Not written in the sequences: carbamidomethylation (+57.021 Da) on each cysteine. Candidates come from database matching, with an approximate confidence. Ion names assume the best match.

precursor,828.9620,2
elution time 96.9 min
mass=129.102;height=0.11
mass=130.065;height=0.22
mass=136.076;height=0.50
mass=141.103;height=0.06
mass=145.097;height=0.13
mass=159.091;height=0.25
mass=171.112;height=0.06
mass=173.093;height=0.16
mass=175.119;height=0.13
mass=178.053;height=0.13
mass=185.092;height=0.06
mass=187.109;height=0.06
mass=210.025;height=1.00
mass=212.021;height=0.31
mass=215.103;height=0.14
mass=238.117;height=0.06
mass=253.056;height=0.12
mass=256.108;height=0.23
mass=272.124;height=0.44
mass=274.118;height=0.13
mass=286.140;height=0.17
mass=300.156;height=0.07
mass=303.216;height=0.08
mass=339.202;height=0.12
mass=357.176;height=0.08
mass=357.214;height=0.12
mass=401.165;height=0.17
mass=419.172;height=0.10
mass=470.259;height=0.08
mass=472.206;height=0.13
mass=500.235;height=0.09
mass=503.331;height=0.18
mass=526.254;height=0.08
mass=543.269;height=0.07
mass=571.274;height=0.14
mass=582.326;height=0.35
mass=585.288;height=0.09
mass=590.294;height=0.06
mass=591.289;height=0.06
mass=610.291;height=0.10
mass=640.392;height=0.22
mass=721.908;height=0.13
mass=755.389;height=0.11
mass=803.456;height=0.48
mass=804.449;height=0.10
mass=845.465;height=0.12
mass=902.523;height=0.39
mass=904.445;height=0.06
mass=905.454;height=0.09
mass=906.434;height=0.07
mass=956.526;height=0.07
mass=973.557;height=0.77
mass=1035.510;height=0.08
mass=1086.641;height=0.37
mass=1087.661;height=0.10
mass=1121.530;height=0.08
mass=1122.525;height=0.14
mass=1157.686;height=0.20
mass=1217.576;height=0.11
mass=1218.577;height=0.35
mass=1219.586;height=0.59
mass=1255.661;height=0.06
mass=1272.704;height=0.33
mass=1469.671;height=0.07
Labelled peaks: y1-H2O at 129.102 | immonium Y at 136.076 | internal GL at 171.112 | a2 at 187.109 | b2 at 215.103 | b3 at 272.124 | internal DGL at 286.140 | internal LDA at 300.156 | y2 at 303.216 | internal GLDA at 357.176 | internal DGLD at 401.165 | b5 at 500.235 | y4 at 503.331 | b6 at 571.274 | y5 at 640.392 | y13^2 at 721.908 | b8 at 755.389 | y6 at 803.456 | y7 at 902.523 | y8-NH3 at 956.526 | y8 at 973.557 | y9 at 1086.641 | y10 at 1157.686 | y11-NH3 at 1255.661 | y11 at 1272.704
Putative IDs:
  VDGLDALAVYHTVRK - highly likely, 90%
Mods: none; Chemical formula: C74H121N21O22; Error: +6.0 ppm; Intensity explained: 46%; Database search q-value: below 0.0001; From protein: 2-oxoisovalerate dehydrogenase subunit alpha (LtaPh_2116300, A0A640KG17); Position in protein: 334-348; Organism: Leishmania tarentolae; Stretches of unproven order: V1-D2, T12-V13, R14-K15

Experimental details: Species listed for the study: Leishmania tarentolae and Trypanosoma cruzi cruzi. Peptides were produced with trypsin as the protease. Fragmentation was carried out by HCD, with Q Exactive as the instrument.